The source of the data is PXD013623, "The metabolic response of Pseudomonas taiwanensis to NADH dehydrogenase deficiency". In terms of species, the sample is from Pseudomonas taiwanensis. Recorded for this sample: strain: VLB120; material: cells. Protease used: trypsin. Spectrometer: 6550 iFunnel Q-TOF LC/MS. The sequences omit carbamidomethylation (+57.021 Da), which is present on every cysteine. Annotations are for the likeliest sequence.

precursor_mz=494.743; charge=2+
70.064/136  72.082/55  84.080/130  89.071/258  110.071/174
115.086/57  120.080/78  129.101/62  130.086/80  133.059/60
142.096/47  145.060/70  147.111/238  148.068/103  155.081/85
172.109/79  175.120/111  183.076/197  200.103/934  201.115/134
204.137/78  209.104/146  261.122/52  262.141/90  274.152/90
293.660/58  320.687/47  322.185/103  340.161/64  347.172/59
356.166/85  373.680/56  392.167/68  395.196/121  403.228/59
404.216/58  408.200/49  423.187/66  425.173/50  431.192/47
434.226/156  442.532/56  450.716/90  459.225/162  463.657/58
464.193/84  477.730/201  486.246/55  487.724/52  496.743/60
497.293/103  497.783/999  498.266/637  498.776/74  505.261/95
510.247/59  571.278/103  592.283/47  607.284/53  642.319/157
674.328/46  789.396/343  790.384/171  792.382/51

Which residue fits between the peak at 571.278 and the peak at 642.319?
The step is 71.041; alanine (A) has residue mass 71.037 and matches it.

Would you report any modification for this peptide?
None.

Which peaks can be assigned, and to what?
ion	m/z
y1 +K	147.111
y2 +D	262.141
y4 +AT	434.226
y5 +H	571.278
y6 +A	642.319
y7 +F	789.396
y7++	395.196
y8++ +Q	459.225
b2 +AQ	200.103
b3 +F	347.172
y1-H2O	129.101
y1-NH3	130.086
y4-NH3++	209.104
y8-NH3++	450.716
b2-NH3	183.076
a2	172.109
Imm-K-NH3	84.080
Imm-H	110.071
Imm-F	120.080

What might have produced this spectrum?
AQFAHATDK
Assignment confidence: confident

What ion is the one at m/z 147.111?
You are looking at y1 at m/z 147.111, which corresponds to the last residue (K), charge 1+.

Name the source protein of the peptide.
Malate dehydrogenase (HU747_03055, A0ABR6V2J7), residues 236 to 244; it is shared, with other genes numbering 1.

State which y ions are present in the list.
y1, y2, y4, y5, y6, y7 and y8.

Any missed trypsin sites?
No missed sites.